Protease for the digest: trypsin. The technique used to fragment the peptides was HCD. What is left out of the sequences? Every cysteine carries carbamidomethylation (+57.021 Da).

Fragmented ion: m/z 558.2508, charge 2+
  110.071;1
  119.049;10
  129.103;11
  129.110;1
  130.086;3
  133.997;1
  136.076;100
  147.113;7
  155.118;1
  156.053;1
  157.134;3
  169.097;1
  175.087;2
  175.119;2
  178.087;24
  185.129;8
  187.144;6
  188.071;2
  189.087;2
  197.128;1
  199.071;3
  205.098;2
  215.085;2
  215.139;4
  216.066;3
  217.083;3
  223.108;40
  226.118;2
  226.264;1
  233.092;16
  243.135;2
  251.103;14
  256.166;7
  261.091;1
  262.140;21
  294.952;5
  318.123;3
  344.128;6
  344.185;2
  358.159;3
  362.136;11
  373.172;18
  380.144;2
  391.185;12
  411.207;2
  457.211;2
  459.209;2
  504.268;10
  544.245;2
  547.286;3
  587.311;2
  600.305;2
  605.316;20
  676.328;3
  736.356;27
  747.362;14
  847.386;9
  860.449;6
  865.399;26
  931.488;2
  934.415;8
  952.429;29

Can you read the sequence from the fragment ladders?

With m/z 558.2508 and charge 2+, the precursor has a neutral mass of 1114.487 Da.

The y-ion series, read from the C-terminus, with a start of 19.018 (water plus a proton):
y1 147.113: +128.095 = K
y2 262.140: +115.027 = D
y3 391.185: +129.045 = E
y4 504.268: +113.083 = L/I
y5 605.316: +101.048 = T
y6 736.356: +131.040 = M
y7 865.399: +129.043 = E
y8 952.429: +87.030 = S
Final y -> MH+: 163.07 = Y

Beginning at a proton (1.007), read the b ions from the N-terminus:
b2 251.103: +250.096 = possibly S + Y
b3 380.144: +129.041 = E

The peptide matched here is YSEMTLEDK; its mass is calculated as 1114.485 Da. These steps cannot tell L from I.

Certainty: 99%
Peak assignments: y1 +K 147.113, y2 +D 262.140, y3 +E 391.185, y4 +L 504.268, y5 +T 605.316, y6 +M 736.356, y7 +E 865.399, y8 +S 952.429, b2 +YS 251.103, b3 +E 380.144, y1-H2O 129.103, y1-NH3 130.086, y3-H2O 373.172, y5-H2O 587.311, y7-H2O 847.386, y8-H2O 934.415, b2-H2O 233.092, b3-H2O 362.136, a2 223.108, TL-CO internal 187.144, SE-CO internal 189.087, TL-H2O internal 197.128, SE-H2O internal 199.071, TL internal 215.139, SE internal 217.083, LE internal 243.135, EM internal 261.091, TLE internal 344.185, LED internal 358.159, TLED internal 459.209, Y immonium 136.076